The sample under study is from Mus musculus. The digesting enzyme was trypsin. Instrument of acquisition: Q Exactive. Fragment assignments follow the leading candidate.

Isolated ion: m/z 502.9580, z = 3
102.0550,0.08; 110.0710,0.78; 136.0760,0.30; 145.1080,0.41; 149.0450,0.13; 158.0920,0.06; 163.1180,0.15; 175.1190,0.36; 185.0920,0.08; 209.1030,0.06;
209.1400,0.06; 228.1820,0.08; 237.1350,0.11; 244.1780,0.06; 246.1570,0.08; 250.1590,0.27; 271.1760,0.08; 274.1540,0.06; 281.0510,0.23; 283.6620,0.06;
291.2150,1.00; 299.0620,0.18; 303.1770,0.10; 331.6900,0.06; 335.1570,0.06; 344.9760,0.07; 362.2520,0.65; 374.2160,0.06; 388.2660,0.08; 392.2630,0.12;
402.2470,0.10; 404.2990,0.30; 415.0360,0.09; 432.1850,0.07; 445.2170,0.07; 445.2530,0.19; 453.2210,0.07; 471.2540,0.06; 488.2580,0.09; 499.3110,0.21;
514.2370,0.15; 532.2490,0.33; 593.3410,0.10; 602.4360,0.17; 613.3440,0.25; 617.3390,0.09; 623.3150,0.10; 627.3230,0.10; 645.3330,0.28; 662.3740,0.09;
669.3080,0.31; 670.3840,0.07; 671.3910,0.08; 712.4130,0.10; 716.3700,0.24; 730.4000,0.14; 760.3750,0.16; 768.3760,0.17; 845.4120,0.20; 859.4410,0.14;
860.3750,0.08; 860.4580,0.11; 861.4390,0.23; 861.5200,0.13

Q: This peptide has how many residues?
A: 11 residues.

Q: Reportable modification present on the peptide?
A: Yes. To be listed: an iTRAQ 4-plex tag on the N-terminus and an iTRAQ 4-plex tag on K11.

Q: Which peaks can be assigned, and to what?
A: 291.2150 [y1 +K(itraq4)], 404.2990 [y2 +L], 602.4360 [y4 +VV], 669.3080 [b5], 335.1570 [b5(2+)], 768.3760 [b6 +V], 453.2210 [b7(2+) +H], 110.0710 [immonium H], 145.1080 [cleaved tag]

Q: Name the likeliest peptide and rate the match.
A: (itraq4)-HSGQDVHVVLK(itraq4) [confident]

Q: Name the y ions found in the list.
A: y1, y2 and y4.

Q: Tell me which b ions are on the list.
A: b5, b6 and b7.